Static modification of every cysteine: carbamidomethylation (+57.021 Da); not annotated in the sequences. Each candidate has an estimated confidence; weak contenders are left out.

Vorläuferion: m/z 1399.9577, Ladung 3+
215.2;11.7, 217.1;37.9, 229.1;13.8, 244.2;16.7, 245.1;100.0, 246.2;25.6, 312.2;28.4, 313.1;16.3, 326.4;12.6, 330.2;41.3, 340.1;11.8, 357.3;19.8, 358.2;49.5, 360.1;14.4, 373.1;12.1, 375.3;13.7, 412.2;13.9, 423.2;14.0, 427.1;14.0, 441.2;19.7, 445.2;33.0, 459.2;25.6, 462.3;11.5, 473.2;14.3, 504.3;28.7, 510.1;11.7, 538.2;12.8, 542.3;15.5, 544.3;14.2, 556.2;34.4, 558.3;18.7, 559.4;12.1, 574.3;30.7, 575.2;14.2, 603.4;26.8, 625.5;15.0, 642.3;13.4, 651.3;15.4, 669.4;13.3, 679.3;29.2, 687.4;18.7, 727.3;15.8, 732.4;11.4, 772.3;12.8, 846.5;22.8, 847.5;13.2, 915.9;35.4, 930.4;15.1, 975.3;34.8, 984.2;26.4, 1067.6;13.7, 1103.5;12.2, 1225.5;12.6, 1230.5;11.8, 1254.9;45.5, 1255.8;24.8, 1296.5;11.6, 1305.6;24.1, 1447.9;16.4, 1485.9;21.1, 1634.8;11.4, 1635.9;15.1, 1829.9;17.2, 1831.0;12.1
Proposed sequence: DELTDLDQSNVTEETPEGEEHPVADTENKENEVEEVK
Assignment confidence: 99%
Mods: none
Explained intensity: 62%
Bond coverage: 18 of 36
Order not fixed by the main ion series: D1-E2, D7-Q8, S9-V11, T12-E14, P16-H21, P22-D25, T26-K29, V36-K37
Assigned peaks: y2 246.2, y3 375.3, y4 504.3, y5 603.4, y6 732.4, y7 846.5, y8 975.3, y12 1447.9, y16 1829.9, y16 2+ 915.9, y22 2+ 1254.9, y23 2+ 1305.6, y29 2+ 1634.8, b2 245.1, b3 358.2, b4 459.2, b5 574.3, b6 687.4, b8 930.4, b11 1230.5, y3-H2O 357.3, b3-H2O 340.1, b4-H2O 441.2, b5-H2O 556.2, b6-H2O 669.4, a2 217.1, a3 330.2, y17 2+ or y26-H2O 3+ 984.2, y9 or a10 1103.5, b5 iso1 575.2, y7 iso1 847.5, y16 iso1 1831.0

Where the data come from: The sample was obtained from Mus musculus. The study asks how the C-terminal domain of the transcriptional coactivator PGC-1α binds RNA and assembles protein complexes in muscle cells. Recombinant His-tagged PGC-1α CTD was used to pull down interacting proteins from C2C12 myotube nuclear extracts, with or without RNase treatment, against no-bait controls; TMT proteomics was also performed. Digest: trypsin. Fragment masses are of low resolution, good to about 0.5 m/z.